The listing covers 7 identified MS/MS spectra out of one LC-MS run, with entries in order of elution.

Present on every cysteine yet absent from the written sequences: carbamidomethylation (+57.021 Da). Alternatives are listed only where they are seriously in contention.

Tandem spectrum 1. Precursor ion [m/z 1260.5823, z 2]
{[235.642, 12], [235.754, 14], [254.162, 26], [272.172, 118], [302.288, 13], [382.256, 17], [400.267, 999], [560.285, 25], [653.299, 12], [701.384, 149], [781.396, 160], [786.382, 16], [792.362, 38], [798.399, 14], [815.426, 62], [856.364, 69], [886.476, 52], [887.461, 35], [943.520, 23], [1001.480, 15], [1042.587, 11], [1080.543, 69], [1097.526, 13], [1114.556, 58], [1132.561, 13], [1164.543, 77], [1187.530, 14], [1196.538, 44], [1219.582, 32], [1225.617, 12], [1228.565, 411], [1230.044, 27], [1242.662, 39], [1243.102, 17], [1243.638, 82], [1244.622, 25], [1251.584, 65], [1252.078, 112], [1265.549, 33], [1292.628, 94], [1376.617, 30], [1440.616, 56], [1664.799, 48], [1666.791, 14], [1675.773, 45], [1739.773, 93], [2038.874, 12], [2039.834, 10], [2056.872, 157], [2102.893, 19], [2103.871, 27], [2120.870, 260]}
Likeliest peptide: HIGTGGM[Oxidation]ADTRDPDALDHEDPRK 90%
Matched peaks: 400.267: y(3); 781.396: y(6); 1080.543: y(9); 1292.628: y(11); 1664.799: y(14); 856.364: b(9); 1440.616: b(14); 1739.773: b(17); 1187.530: b(22)^2; 382.256: y(3)-H2O; 792.362: b(9)-CH4SO; 1164.543: b(12)-CH4SO; 1376.617: b(14)-CH4SO; 1675.773: b(17)-CH4SO; 2102.893: b(20)-H2O; 2103.871: b(20)-NH3; 1251.584: p-H2O^2; 1252.078: p-NH3^2; 254.162: internal PR

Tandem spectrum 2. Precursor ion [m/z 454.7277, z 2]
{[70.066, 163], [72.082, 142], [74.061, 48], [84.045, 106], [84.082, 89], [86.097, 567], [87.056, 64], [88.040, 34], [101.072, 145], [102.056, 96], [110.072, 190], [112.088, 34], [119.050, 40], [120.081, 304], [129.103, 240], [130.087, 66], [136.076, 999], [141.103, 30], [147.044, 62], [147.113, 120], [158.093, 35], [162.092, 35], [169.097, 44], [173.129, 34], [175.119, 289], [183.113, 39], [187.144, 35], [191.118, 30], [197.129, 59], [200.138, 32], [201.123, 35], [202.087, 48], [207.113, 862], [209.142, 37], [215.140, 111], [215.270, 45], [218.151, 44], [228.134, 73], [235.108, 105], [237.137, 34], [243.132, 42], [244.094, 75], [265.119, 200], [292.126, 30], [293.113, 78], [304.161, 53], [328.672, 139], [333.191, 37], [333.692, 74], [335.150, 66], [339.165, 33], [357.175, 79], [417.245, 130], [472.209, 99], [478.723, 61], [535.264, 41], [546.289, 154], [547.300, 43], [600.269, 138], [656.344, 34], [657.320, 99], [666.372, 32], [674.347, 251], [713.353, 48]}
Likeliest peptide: SFQELER 99%
Matched peaks: 175.119: y(1); 304.161: y(2); 417.245: y(3); 546.289: y(4); 674.347: y(5); 235.108: b(2); 158.093: y(1)-NH3; 656.344: y(5)-H2O; 657.320: y(5)-NH3; 328.672: y(5)-H2O^2; 207.113: a(2); 84.045: imm. E-H2O; 86.097: imm. L/I; 101.072: imm. Q; 102.056: imm. E; 112.088: imm. R-NH3; 120.081: imm. F

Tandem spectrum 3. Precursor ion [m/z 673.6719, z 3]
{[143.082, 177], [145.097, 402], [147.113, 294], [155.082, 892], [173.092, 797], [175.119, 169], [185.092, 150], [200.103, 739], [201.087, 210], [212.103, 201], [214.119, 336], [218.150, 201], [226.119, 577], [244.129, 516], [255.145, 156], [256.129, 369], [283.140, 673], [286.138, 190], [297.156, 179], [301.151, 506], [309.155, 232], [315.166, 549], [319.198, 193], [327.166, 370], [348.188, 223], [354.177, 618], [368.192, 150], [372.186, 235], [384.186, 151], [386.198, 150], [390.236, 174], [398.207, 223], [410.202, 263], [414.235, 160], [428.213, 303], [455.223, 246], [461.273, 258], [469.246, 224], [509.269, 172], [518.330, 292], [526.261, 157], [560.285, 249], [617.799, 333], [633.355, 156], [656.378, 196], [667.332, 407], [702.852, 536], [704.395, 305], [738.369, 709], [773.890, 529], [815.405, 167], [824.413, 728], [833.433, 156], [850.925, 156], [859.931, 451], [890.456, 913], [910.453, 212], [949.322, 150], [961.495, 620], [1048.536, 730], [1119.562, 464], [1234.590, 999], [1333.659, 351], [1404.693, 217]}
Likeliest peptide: GAATATAAAVDASAGEADKATAK 99%
Matched peaks: 147.113: y(1); 218.150: y(2); 319.198: y(3); 390.236: y(4); 518.330: y(5); 633.355: y(6); 704.395: y(7); 833.433: y(8); 890.456: y(9); 961.495: y(10); 1048.536: y(11); 1119.562: y(12); 560.285: y(12)^2; 1234.590: y(13); 617.799: y(13)^2; 1333.659: y(14); 667.332: y(14)^2; 1404.693: y(15); 702.852: y(15)^2; 738.369: y(16)^2; 773.890: y(17)^2; 824.413: y(18)^2; 859.931: y(19)^2; 910.453: y(20)^2; 200.103: b(3); 301.151: b(4); 372.186: b(5); 850.925: y(19)-H2O^2; 283.140: b(4)-H2O; 354.177: b(5)-H2O; 455.223: b(6)-H2O; 526.261: b(7)-H2O; 143.082: internal AA; 145.097: internal AT-CO; 155.082: internal AT-H2O; 173.092: internal AT; 201.087: internal EA; 214.119: internal AAA; 244.129: internal DK; 286.138: internal AVD; 315.166: internal ADK

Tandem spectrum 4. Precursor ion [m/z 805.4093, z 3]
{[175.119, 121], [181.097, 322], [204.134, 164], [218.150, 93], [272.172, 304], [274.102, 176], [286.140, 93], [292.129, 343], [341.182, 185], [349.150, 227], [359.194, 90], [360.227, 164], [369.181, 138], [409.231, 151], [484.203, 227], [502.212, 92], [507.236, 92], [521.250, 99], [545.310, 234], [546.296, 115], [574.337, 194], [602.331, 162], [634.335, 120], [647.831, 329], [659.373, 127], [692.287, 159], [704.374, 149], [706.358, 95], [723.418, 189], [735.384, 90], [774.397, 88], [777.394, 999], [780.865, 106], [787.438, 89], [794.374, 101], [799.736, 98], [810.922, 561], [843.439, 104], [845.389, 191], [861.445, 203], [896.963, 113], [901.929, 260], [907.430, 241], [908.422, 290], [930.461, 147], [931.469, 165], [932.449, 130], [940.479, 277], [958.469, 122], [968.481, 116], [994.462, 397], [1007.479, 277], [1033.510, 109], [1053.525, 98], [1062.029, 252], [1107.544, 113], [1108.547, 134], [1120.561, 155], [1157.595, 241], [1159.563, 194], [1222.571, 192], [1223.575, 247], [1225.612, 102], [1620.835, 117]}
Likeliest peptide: RVELPGAPSSYHIVNGFQEEGK 90%
Matched peaks: 204.134: y(2); 369.181: y(6)^2; 794.374: y(7); 908.422: y(8); 1007.479: y(9); 1120.561: y(10); 723.418: b(7); 1157.595: b(11); 647.831: b(12)^2; 704.374: b(13)^2; 1620.835: b(15); 810.922: b(15)^2; 901.929: y(17)-NH3^2; 968.481: b(18)-NH3^2; 799.736: p-NH3^3

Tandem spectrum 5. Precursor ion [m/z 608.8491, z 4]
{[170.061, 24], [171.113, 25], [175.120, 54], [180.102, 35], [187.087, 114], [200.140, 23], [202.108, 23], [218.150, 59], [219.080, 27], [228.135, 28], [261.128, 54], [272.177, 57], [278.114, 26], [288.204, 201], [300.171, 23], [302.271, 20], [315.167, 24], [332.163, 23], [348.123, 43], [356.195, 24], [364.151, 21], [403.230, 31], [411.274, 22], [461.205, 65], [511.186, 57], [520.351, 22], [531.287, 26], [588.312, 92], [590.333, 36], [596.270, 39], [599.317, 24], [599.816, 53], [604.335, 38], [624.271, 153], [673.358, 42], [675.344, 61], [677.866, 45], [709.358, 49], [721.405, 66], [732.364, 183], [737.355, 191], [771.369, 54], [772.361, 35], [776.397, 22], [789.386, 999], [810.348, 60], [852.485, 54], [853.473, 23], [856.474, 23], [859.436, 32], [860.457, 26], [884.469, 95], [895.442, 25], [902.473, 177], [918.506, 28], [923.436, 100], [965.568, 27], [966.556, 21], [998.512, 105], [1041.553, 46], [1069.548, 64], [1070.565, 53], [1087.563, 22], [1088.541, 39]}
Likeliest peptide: LNQLKPVNYHFIIGSSTFLLK 90%
Matched peaks: 520.351: y(4); 852.485: y(8); 965.568: y(9); 918.506: y(16)^2; 228.135: b(2); 356.195: b(3); 604.335: b(10)^2; 403.230: b(10)^3; 677.866: b(11)^2; 200.140: a(2)
Further peaks fit a co-eluting peptide: IM[Oxidation]AEYIWIGGSGQDLR (3+), giving 175.120: y(1); 261.128: b(2); 288.204: y(2); 332.163: b(3); 461.205: b(4); 531.287: y(4); 588.312: y(5); 624.271: b(5); 675.344: y(6); 732.364: y(7); 737.355: b(6); 789.386: y(8); 902.473: y(9); 923.436: b(7)

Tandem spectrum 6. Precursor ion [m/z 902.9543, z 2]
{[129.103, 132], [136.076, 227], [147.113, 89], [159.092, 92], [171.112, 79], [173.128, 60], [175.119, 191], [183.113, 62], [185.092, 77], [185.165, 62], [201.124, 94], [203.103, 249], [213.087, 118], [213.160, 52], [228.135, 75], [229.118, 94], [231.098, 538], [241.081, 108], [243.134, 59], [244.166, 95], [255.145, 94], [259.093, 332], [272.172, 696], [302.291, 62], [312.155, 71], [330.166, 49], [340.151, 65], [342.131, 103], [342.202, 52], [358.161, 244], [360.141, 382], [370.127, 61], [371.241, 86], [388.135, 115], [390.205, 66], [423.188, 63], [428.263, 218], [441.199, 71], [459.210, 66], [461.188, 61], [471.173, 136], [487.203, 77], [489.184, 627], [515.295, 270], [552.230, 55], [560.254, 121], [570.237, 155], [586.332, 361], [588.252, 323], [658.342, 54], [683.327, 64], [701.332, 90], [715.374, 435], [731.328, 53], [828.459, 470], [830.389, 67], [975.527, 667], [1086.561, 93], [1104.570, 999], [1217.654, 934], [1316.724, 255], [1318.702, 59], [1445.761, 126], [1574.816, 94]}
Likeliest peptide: TEEEVIEFLEASGVPR 99%
Matched peaks: 175.119: y(1); 272.172: y(2); 371.241: y(3); 428.263: y(4); 515.295: y(5); 586.332: y(6); 715.374: y(7); 828.459: y(8); 975.527: y(9); 1104.570: y(10); 1217.654: y(11); 1316.724: y(12); 1445.761: y(13); 1574.816: y(14); 231.098: b(2); 360.141: b(3); 489.184: b(4); 588.252: b(5); 701.332: b(6); 255.145: y(2)-NH3; 1086.561: y(10)-H2O; 213.087: b(2)-H2O; 342.131: b(3)-H2O; 471.173: b(4)-H2O; 570.237: b(5)-H2O; 683.327: b(6)-H2O; 203.103: a(2); 461.188: a(4); 560.254: a(5); 185.165: internal VI-CO; 201.124: internal EV-CO; 213.160: internal VI; 229.118: internal EV; 241.081: internal EE-H2O; 243.134: internal IE; 259.093: internal EE; 340.151: internal EEV-H2O; 342.202: internal EVI; 358.161: internal EEV; 370.127: internal EEE-H2O; 388.135: internal EEE; 390.205: internal IEF; 487.203: internal EEEV

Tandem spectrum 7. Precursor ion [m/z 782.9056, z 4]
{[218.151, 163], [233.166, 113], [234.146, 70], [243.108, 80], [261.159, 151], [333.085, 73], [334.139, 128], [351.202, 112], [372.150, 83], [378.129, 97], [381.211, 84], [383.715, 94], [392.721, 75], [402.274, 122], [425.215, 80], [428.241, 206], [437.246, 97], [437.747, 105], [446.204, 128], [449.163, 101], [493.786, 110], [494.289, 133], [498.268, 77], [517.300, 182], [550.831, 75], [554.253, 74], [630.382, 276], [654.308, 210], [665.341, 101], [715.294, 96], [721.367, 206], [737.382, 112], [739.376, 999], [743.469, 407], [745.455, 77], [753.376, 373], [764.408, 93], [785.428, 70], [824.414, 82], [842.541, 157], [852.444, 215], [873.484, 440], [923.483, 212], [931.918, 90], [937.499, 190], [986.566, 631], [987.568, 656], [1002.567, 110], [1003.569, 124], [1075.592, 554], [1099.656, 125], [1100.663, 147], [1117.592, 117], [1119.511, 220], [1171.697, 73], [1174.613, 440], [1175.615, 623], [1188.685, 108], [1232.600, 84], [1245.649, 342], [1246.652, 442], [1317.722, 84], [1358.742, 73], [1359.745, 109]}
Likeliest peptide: VPQEEAVVAFDDAVVNQELPTLVYFHAK 90%
Matched peaks: 218.151: y(2); 665.341: y(5); 764.408: y(6); 1075.592: y(9); 1188.685: y(10); 1317.722: y(11); 654.308: b(6); 753.376: b(7); 852.444: b(8); 923.483: b(9)
Further peaks fit a co-eluting peptide: KNPIFTTALIAGDCVILDAIAK (3+), giving 402.274: y(4); 517.300: y(5); 630.382: y(6); 743.469: y(7); 873.484: b(8); 986.566: b(9); 1002.567: y(9); 1099.656: b(10); 1117.592: y(10); 1174.613: y(11); 1245.649: y(12); 1358.742: y(13)

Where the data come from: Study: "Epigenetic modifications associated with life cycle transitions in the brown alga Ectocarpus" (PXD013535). The origin of the sample is Ectocarpus siliculosus. Recorded for this sample: strain: Ec32; material: histones from isolated nuclei; extract: acid-extracted histones, SDS-PAGE gel band, protease digest. Cleavage enzyme: trypsin. MS/MS on Q Exactive HF-X, fragmentation by HCD.